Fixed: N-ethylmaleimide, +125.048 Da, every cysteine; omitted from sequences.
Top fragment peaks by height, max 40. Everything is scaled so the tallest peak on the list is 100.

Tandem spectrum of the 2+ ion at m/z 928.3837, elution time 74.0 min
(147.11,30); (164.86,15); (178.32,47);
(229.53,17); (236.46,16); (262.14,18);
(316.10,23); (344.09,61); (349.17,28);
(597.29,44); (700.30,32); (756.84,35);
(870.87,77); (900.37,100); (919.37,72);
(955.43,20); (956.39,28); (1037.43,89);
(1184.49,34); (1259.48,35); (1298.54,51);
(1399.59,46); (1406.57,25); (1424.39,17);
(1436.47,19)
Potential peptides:
1. N[+0.9840]CLTNFHGMDFTSDK (0.99)
Modifications: deamidation on N1
Theoretical neutral mass: 1854.7553 Da
Error: -1.3 ppm
Intensity explained: 82%
Backbone bonds with an ion: 11 of 14
From protein: Small ribosomal subunit protein eS1 (RPS1, A0A511K9V3)
Protein positions: 1078-1092
Species: Rhodotorula toruloides
Residues the ladder does not order: G8-D10, F11-T12
Explained peaks: 147.11 is y1 | 262.14 is y2 | 316.10 is a2 | 344.09 is b2 | 349.17 is y3 | 597.29 is y5 | 700.30 is y12^2 | 756.84 is y13^2 | 870.87 is y14^2 | 900.37 is y8 | 919.37 is p-18^2 | 956.39 is b7 | 1037.43 is y9 | 1184.49 is y10 | 1259.48 is b10 | 1298.54 is y11 | 1399.59 is y12

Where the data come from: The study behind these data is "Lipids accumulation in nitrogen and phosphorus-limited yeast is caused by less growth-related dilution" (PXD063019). Organisms in this study: Yarrowia lipolytica and Rhodotorula toruloides. Conditions of this sample: strain: IFO0880; material: cells; method: label-free data-dependent acquisition, Orbitrap Fusion Lumos. Enzymatic digestion was performed using trypsin. Precursors were fragmented using HCD.